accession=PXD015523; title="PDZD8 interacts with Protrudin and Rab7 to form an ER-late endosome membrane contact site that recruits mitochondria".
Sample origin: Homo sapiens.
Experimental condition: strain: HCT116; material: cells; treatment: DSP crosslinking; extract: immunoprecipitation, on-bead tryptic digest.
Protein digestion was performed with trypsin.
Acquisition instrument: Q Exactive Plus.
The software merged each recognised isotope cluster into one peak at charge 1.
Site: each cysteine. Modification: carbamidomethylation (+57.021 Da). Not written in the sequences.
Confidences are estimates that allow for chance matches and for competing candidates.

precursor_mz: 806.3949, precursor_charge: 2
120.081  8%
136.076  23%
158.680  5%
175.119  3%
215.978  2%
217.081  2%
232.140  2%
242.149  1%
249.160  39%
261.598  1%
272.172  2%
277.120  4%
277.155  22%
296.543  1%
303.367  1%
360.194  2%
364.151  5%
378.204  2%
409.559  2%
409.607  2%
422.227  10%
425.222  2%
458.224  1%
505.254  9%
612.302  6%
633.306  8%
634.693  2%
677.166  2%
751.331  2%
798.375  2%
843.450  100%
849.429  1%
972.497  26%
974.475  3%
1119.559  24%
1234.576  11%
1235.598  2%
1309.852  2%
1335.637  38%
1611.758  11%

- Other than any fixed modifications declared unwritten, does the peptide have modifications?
  Modifications to report: none.

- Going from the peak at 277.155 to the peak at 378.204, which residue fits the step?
  The separation is 101.049, consistent with threonine (T) at residue mass 101.048.

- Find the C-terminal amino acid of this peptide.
  Arginine (R).

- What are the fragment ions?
  843.450 = y7 | 249.160 = a2 | 1335.637 = y11 | 972.497 = y8 | 1119.559 = y9 | 136.076 = Y immonium | 277.155 = b2 | 1234.576 = y10 | 422.227 = y7++ | 505.254 = y4 | 120.081 = F immonium | 633.306 = y5 | 364.151 = int TDF | 277.120 = int FE | 175.119 = y1 | 378.204 = b3 | 217.081 = int TD | 232.140 = y2 | 360.194 = b3-H2O | 751.331 = b6-H2O | 242.149 = int IQ

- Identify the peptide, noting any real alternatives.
  YLTDFEPIQCLGR - 0.99

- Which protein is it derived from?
  Eukaryotic translation initiation factor 2-alpha kinase 3 (EIF2AK3, Q9NZJ5), residues 589 to 601.

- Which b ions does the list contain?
  b2 and b3.

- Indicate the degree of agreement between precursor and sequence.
  The error is -0.6 ppm relative to the theoretical m/z of 806.3954.

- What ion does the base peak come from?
  The m/z 843.450 peak is y7, meaning the last 7 residues (PIQCLGR), charge 1+.